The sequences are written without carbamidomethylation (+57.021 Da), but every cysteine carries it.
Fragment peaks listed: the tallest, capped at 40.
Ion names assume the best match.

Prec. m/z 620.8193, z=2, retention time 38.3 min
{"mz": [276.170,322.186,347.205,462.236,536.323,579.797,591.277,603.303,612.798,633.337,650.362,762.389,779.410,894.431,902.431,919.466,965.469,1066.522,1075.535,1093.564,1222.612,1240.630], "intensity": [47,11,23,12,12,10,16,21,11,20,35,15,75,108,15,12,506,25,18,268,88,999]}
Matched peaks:
b2	276.170
y2	322.186
b3	347.205
b4	462.236
y4	536.323
b5	591.277
y5-NH3	633.337
y5	650.362
y6	779.410
y7	894.431
b8-NH3	902.431
y8	965.469
b9	1066.522
y9	1093.564
p	1240.630
Shortlist: {"FKADENTIFR": "confident, 99%"}
Modifications: none; Calculated mass: 1239.6248 Da; Precursor mass error: -0.6 ppm; Matched intensity: 92%; Source protein: Outer membrane receptor for ferrienterochelin and colicins (SAMN05444388_108106, A0A1M5RDD6); Protein positions: 469-478; Organism: Flavobacterium johnsoniae

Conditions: The specimen is from Flavobacterium johnsoniae. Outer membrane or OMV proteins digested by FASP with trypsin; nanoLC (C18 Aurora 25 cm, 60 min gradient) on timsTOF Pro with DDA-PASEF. The sample: medium: CYE medium. The peptides come from proteins digested with trypsin. Acquired on timsTOF Pro.